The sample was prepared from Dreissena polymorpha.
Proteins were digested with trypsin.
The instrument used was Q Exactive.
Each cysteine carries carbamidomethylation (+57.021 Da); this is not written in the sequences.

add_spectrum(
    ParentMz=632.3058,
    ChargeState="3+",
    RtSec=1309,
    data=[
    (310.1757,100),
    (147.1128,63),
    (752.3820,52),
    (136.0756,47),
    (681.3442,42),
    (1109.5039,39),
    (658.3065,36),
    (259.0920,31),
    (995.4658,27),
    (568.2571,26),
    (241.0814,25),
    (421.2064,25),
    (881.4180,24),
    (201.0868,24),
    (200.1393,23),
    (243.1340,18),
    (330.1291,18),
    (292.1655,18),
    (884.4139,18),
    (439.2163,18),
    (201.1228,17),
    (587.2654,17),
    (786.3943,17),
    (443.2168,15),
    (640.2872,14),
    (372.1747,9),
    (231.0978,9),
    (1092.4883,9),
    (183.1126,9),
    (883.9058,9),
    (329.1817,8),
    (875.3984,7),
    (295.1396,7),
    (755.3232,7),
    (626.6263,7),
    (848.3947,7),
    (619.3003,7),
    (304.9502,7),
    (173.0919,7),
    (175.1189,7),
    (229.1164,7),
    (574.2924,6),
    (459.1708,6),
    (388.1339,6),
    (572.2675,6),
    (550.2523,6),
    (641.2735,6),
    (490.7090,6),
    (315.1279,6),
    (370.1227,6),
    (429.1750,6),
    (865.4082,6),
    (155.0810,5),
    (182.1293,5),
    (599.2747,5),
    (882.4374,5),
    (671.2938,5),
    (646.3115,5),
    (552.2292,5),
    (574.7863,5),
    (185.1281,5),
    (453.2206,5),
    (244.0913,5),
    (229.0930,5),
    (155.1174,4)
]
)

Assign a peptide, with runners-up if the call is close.
KAEEEAKNNEALEEYK
Confidence: near certain, 99%

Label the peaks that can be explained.
310.1757 [y2]; 147.1128 [y1]; 752.3820 [y6]; 136.0756 [Y immonium]; 681.3442 [y5]; 1109.5039 [y9]; 658.3065 [b6]; 259.0920 [EE internal]; 995.4658 [y8]; 568.2571 [y4]; 241.0814 [EE-H2O internal]; 421.2064 [y3-H2O]; 881.4180 [y7]; 201.0868 [AE internal]; 200.1393 [b2]; 243.1340 [LE internal]; 330.1291 [AEE internal]; 292.1655 [y2-H2O]; 884.4139 [y15++ M+1]; 439.2163 [y3]; 587.2654 [b5]; 786.3943 [b7]; 640.2872 [b6-H2O]; 372.1747 [LEE internal]; 231.0978 [EE-CO internal]; 1092.4883 [y9-NH3]; 183.1126 [b2-NH3]; 883.9058 [y15++]; 329.1817 [b3]; 875.3984 [y15-NH3++]; 626.6263 [precursor-NH3+++]; 848.3947 [y14++]; 619.3003 [y10++]; 173.0919 [AE-CO internal]; 459.1708 [AEEE internal]; 388.1339 [EEE internal]; 572.2675 [b10++]; 550.2523 [y4-H2O]; 641.2735 [b6-NH3]; 315.1279 [NEA internal]; 370.1227 [EEE-H2O internal]; 429.1750 [NNEA internal]; 182.1293 [b2-H2O]; 599.2747 [b11-NH3++]; 882.4374 [b8-H2O]; 646.3115 [y11-NH3++]; 185.1281 [AL internal]; 244.0913 [NE internal]; 229.0930 [NN internal]

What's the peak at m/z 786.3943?
Ion b7 is the peak at m/z 786.3943: the first 7 residues (KAEEEAK), charge 1+.

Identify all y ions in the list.
y1, y2, y3, y4, y5, y6, y7, y8, y9, y10, y14 and y15.

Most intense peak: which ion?
The ion observed at m/z 310.1757 is y2. It represents the last 2 residues (YK), charge 1+.

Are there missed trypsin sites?
Count: 2. Location: after K1 and K7.